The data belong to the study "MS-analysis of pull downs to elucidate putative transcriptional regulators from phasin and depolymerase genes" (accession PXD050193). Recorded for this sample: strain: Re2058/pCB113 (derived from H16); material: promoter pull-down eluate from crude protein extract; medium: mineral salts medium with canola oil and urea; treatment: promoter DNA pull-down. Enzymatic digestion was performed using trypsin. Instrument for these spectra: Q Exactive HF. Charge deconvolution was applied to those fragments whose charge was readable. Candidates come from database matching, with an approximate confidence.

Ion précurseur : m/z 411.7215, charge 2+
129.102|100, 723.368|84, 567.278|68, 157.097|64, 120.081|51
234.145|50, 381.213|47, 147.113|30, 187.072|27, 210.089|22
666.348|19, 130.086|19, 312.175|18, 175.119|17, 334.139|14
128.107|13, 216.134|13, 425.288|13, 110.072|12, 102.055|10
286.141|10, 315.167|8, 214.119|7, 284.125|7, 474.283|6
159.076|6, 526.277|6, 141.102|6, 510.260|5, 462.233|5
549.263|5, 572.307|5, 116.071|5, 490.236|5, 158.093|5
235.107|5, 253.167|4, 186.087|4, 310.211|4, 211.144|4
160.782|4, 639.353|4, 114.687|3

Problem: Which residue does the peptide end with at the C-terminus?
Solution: That is lysine (K).

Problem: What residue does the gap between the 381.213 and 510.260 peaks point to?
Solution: Taking the difference yields 129.047, in agreement with glutamate (E), residue mass 129.043.

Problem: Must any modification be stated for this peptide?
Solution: None.

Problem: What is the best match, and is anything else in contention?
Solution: VGVGEFSK
Reliability: 0.99

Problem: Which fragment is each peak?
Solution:
| m/z | ion |
|---|---|
| 102.06 | immonium E |
| 120.08 | immonium F |
| 129.10 | a2 |
| 130.09 | y1-17 |
| 147.11 | y1 |
| 157.10 | b2 |
| 159.08 | internal GE-28 |
| 187.07 | internal GE |
| 214.12 | internal GVG |
| 216.13 | y2-18 |
| 234.15 | y2 |
| 235.11 | internal FS |
| 286.14 | internal VGE |
| 334.14 | internal GEF |
| 381.21 | y3 |
| 510.26 | y4 |
| 549.26 | y5-18 |
| 567.28 | y5 |
| 666.35 | y6 |
| 723.37 | y7 |

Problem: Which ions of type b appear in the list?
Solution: b2.

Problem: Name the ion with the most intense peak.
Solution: At m/z 129.102 the ion is a2, which denotes the first 2 residues (VG), charge 1+, minus CO.

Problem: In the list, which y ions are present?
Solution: y1, y2, y3, y4, y5, y6 and y7.